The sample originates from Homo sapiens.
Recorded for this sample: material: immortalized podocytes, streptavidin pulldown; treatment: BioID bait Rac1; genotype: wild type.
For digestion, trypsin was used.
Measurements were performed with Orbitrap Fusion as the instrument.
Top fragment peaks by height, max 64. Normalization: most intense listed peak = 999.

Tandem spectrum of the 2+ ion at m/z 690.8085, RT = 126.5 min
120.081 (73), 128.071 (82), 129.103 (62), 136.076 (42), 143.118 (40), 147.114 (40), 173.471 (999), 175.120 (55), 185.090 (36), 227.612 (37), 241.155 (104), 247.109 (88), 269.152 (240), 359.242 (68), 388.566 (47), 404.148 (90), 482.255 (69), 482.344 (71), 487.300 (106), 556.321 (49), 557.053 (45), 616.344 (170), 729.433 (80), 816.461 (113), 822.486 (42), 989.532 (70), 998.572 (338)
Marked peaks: {"y1 +R": 175.120, "y3 +AL": 359.242, "y4 +Q": 487.300, "y5 +E": 616.344, "y6 +L": 729.433, "y7 +S": 816.461, "b3 +(pyro)-QYE": 404.148, "a2": 247.109, "Imm-Y": 136.076}
Proposed sequence: (pyro)-QYEC(cm)SLEQALR, probability 99%
Theoretical neutral mass: 1379.6027 Da
Precursor mass error: -0.2 ppm
Share of listed intensity explained: 25%
Cleavages seen: 7 of 10
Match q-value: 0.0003
From protein: Protein phosphatase Slingshot homolog 3 (SSH3, Q8TE77)
Location: 431-441
Organism: Homo sapiens